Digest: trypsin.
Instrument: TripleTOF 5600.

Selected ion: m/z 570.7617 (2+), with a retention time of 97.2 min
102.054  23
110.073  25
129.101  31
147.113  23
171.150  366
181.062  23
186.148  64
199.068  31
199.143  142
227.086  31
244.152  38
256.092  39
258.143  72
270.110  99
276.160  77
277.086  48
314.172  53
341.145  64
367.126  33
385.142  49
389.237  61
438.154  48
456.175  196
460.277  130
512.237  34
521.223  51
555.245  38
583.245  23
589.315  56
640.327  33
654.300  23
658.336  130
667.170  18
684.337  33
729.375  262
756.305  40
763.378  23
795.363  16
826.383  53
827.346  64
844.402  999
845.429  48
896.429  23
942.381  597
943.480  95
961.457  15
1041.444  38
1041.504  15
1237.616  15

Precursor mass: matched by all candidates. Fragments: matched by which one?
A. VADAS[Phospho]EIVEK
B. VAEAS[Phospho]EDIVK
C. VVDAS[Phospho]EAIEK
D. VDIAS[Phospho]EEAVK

Final answer: C, VVDAS[Phospho]EAIEK. Count the b and y ions that match: 4 for A, 3 for B, 12 for C and 3 for D.

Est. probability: 0.99
Peak identities:
- y1 +K, 147.113
- y2 +E, 276.160
- y3 +I, 389.237
- y4 +A, 460.277
- y5 +E, 589.315
- y6 +S[Phospho], 756.305
- y7 +A, 827.346
- y8 +D, 942.381
- y9 +V, 1041.444
- y9^2, 521.223
- b2 +VV, 199.143
- b3 +D, 314.172
- y1-H2O, 129.101
- y2-H2O, 258.143
- y6-H3PO4, 658.336
- y7-H3PO4, 729.375
- y8-H3PO4, 844.402
- y9-H3PO4, 943.480
- b7-H3PO4, 654.300
- b9-H3PO4, 896.429
- a2, 171.150
- E immonium, 102.054